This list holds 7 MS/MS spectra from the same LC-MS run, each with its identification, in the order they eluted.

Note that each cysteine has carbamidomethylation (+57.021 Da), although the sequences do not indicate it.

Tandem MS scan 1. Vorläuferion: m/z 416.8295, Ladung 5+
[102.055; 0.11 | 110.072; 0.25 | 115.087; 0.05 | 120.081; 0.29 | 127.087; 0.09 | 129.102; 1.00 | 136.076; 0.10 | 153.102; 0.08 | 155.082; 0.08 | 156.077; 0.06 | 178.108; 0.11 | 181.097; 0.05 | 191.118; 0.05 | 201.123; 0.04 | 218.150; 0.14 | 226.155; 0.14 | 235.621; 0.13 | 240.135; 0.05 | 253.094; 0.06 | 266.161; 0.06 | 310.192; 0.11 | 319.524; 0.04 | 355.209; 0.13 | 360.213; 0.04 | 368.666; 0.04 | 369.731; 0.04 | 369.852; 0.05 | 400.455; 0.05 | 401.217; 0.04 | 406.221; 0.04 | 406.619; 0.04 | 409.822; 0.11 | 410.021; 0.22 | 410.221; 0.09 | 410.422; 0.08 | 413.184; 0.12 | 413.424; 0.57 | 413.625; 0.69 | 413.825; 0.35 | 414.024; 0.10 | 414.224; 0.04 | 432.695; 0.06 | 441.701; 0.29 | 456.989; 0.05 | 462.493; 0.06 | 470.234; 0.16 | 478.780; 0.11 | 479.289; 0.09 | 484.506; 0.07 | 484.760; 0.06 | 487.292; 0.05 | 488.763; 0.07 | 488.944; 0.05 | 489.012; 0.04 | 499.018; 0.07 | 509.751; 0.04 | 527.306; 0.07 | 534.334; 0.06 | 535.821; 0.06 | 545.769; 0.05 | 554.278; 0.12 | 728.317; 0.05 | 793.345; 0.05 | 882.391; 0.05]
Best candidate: KKLQEKFAPKGPEEDHKA (confident)
Fragment annotation: imm E = 102.055 | imm H = 110.072 | imm F = 120.081 | int GP-CO = 127.087 | b2 2+ = 129.102 | int GP = 155.082 | y3 2+ = 178.108 | y2-NH3 = 201.123 | y2 = 218.150 | int PK = 226.155 | y4 2+ = 235.621 | int DH = 253.094 | int HK = 266.161 | y3 = 355.209 | b6-NH3 2+ = 369.731 | y10 3+ = 369.852 | prec-NH3 5+ = 413.424 | prec-NH3 5+ isotope = 413.625 | prec-NH3 5+ 2nd isotope = 413.825 | prec-NH3 5+ 3rd isotope = 414.024 | y8-H2O 2+ = 432.695 | y8 2+ = 441.701 | y4 = 470.234 | b8-NH3 2+ = 478.780 | b8 2+ = 487.292 | b9-NH3 2+ = 527.306 | b9 2+ = 535.821 | y10 2+ = 554.278 | y6 = 728.317 | y8 = 882.391

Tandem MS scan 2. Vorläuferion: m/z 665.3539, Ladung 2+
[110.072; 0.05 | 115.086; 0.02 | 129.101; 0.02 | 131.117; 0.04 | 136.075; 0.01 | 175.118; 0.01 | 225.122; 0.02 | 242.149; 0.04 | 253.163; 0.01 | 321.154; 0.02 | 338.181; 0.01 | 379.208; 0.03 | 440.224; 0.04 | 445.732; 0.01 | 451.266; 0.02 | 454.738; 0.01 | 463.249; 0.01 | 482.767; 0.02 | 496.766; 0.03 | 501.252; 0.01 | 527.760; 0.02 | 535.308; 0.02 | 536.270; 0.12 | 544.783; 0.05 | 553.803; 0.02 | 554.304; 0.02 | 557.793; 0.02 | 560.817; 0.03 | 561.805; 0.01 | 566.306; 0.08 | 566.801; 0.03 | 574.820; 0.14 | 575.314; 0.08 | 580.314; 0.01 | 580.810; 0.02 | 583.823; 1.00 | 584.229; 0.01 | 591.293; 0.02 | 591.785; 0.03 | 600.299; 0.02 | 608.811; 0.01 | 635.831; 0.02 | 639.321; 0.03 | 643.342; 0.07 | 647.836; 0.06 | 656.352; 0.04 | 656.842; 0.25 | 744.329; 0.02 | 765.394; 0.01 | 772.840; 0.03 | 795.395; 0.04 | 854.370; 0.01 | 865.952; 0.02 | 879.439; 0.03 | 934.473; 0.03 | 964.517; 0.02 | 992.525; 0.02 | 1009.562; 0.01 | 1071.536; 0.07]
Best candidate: LQHRETNLRY (confident)
Fragment annotation: imm H = 110.072 | imm Y = 136.075 | b2-NH3 = 225.122 | b2 = 242.149 | y2-NH3 = 321.154 | y2 = 338.181 | b3 = 379.208 | b7 2+ = 440.224 | y3 = 451.266 | b8 2+ = 496.766 | b4 = 535.308 | y8-NH3 2+ = 536.270 | y8 2+ = 544.783 | b9-NH3 2+ = 566.306 | b9 2+ = 574.820 | y9-NH3 2+ = 600.299 | y9 2+ = 608.811 | prec-H2O 2+ = 656.352 | prec-NH3 2+ = 656.842 | b6 = 765.394 | y6 = 795.395 | b7 = 879.439 | y7-NH3 = 934.473 | b8 = 992.525 | y8-NH3 = 1071.536

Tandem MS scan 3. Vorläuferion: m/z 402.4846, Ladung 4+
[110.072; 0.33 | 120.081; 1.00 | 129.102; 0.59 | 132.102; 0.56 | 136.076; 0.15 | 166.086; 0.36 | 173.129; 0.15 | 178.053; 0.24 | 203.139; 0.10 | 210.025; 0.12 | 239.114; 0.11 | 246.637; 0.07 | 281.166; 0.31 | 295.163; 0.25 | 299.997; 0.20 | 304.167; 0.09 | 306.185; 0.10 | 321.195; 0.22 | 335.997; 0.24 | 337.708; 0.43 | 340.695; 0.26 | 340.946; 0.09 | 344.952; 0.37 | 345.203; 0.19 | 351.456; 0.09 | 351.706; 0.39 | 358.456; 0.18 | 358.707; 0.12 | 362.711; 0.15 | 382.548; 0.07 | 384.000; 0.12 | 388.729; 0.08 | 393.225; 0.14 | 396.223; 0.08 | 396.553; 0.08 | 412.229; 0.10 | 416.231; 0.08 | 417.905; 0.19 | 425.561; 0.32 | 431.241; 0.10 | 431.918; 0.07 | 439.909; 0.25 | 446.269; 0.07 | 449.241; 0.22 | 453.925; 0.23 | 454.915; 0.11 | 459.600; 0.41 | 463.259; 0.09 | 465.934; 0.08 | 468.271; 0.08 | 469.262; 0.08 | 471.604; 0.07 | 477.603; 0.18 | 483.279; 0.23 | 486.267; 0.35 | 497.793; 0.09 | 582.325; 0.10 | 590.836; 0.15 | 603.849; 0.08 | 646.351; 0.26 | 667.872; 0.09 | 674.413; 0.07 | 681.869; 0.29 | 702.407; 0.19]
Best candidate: TRLDHNRAKAQIAL (probable)
Fragment annotation: imm H = 110.072 | y1 = 132.102 | y2 = 203.139 | b11 3+ = 431.241 | b4 = 486.267 | b10 2+ = 582.325 | b11 2+ = 646.351

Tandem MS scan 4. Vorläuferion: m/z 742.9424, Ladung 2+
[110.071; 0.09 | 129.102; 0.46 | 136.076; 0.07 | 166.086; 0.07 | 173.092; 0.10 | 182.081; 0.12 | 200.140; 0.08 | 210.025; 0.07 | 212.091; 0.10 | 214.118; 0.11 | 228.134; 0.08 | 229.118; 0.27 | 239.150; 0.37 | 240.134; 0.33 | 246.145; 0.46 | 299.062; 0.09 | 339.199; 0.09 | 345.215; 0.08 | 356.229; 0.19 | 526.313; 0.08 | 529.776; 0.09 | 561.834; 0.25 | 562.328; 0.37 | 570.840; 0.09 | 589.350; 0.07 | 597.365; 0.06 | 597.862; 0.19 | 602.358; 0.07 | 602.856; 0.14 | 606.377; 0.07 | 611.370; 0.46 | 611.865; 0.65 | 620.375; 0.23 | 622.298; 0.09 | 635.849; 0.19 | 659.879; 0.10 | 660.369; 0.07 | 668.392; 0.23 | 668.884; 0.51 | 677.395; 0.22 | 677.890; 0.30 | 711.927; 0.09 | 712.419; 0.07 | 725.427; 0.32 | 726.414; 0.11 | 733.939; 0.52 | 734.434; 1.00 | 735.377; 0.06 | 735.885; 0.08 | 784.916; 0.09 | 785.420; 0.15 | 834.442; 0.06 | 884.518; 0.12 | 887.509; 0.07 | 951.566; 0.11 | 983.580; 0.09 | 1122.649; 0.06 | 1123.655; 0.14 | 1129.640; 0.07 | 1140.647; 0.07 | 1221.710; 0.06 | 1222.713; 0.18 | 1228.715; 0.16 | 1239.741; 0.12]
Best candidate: QKVNKKLETAVNL (confident)
Fragment annotation: int TA = 173.092 | int VN = 214.118 | y2-H2O = 228.134 | y2-NH3 = 229.118 | b2-H2O = 239.150 | b2-NH3 = 240.134 | y2 = 246.145 | b3-NH3 = 339.199 | y3 = 345.215 | b3 = 356.229 | b9-H2O 2+ = 526.313 | b10-H2O 2+ = 561.834 | b10-NH3 2+ = 562.328 | b10 2+ = 570.840 | b11-H2O 2+ = 611.370 | b11-NH3 2+ = 611.865 | b11 2+ = 620.375 | b12-H2O 2+ = 668.392 | b12-NH3 2+ = 668.884 | b12 2+ = 677.395 | prec-H2O 2+ = 733.939 | prec-NH3 2+ = 734.434 | b8-NH3 = 951.566 | b10-NH3 = 1123.655 | b11-NH3 = 1222.713 | y11 = 1228.715 | b11 = 1239.741

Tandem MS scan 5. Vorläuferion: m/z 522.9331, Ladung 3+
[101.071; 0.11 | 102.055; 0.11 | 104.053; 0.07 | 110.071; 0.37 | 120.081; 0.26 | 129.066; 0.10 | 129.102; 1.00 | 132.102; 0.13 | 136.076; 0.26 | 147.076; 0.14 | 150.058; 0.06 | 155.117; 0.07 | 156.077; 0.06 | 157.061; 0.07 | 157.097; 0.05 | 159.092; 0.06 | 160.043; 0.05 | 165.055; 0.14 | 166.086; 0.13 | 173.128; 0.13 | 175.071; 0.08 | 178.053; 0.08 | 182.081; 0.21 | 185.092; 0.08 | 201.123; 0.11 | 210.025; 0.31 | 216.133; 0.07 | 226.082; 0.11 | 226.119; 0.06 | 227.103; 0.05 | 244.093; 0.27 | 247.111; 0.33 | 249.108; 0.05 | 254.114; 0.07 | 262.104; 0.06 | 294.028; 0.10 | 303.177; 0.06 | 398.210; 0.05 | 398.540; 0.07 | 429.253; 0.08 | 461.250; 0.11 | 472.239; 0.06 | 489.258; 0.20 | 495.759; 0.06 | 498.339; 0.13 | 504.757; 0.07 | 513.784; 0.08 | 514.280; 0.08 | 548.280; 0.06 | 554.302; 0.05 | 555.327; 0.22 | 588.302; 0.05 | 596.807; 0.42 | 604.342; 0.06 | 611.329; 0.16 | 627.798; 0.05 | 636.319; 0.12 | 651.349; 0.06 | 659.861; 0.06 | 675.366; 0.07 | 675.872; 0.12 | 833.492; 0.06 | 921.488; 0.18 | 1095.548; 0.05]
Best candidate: SSSLPSSPNVGHREL (confident)
Fragment annotation: imm E = 102.055 | imm H = 110.071 | y1 = 132.102 | a2 = 147.076 | b2-H2O = 157.061 | b2 = 175.071 | b3-H2O = 244.093 | b3 = 262.104 | y8 2+ = 461.250 | b5 = 472.239 | y9-H2O 2+ = 495.759 | y9 2+ = 504.757 | y10 2+ = 548.280 | y4 = 554.302 | y11-NH3 2+ = 588.302 | y11 2+ = 596.807 | y5 = 611.329 | y8 = 921.488 | y10 = 1095.548

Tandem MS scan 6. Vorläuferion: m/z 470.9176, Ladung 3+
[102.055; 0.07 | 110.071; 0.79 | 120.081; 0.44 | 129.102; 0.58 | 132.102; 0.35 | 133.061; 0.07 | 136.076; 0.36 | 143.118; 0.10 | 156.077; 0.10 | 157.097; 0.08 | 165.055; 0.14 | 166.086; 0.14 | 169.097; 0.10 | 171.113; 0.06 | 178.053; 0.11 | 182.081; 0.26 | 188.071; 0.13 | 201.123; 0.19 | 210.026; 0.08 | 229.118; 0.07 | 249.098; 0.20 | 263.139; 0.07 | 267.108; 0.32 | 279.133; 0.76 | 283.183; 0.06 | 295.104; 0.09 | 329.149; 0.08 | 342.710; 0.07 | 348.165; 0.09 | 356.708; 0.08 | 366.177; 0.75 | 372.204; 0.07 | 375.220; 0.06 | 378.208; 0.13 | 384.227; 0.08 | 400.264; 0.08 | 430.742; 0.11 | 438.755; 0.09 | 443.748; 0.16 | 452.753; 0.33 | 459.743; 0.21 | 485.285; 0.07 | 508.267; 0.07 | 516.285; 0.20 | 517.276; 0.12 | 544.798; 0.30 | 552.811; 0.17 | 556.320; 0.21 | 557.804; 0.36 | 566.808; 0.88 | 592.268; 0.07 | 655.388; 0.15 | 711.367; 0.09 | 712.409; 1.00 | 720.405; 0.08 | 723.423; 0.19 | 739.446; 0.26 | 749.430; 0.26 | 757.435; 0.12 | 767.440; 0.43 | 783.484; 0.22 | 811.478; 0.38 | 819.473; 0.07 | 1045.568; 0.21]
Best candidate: VEHPEVARLTPY (confident)
Fragment annotation: imm E = 102.055 | imm H = 110.071 | imm Y = 136.076 | y1 = 182.081 | a2 = 201.123 | b2 = 229.118 | y2 = 279.133 | b3-H2O = 348.165 | b3 = 366.177 | b8 2+ = 459.743 | b9 2+ = 516.285 | b10-H2O 2+ = 557.804 | b10 2+ = 566.808 | b5 = 592.268 | y6 = 720.405 | y7 = 819.473 | y9 = 1045.568

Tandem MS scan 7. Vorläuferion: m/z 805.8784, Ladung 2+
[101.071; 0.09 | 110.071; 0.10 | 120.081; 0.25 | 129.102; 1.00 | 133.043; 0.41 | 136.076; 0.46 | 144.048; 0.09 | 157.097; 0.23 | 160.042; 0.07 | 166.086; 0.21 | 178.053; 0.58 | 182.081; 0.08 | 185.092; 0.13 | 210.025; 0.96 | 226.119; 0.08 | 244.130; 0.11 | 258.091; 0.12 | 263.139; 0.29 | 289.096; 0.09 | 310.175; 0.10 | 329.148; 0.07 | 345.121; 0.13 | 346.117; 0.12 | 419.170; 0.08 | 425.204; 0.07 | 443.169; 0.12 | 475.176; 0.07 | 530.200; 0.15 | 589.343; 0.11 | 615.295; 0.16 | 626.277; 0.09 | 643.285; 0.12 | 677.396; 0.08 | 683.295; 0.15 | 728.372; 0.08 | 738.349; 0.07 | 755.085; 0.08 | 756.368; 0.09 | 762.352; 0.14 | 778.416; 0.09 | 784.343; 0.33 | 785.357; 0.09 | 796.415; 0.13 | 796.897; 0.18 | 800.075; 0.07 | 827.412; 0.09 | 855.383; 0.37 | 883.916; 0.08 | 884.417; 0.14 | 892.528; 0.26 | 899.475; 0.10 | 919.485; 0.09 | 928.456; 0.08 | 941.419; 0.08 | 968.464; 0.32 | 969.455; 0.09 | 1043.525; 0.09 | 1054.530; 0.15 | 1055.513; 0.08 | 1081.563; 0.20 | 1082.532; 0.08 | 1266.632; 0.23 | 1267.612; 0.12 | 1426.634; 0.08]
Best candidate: SPCGQLLATGSNDKY (confident)
Fragment annotation: imm Q = 101.071 | imm C(cam) = 133.043 | imm Y = 136.076 | a2 = 157.097 | y1 = 182.081 | b2 = 185.092 | y2 = 310.175 | b3 = 345.121 | int CGQ = 346.117 | y3 = 425.204 | int PCGQ = 443.169 | b5 = 530.200 | y5 = 626.277 | b6 = 643.285 | y6 = 683.295 | a7 = 728.372 | b7-H2O = 738.349 | b7 = 756.368 | y14 2+ = 762.352 | y7 = 784.343 | b8 = 827.412 | y8 = 855.383 | b9 = 928.456 | y9 = 968.464 | y10 = 1081.563 | y12 = 1266.632

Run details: The sample is from Homo sapiens. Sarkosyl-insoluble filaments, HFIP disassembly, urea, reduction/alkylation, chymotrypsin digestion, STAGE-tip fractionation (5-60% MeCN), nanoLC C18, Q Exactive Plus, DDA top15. The sample: material: prefrontal cortex, sarkosyl-insoluble filament extract; clinical group: FTLD-TDP type C; extract: sarkosyl-insoluble, chymotrypsin digest; fraction: 3. Protease: chymotrypsin. Fragmentation: HCD; instrument: Q Exactive Plus.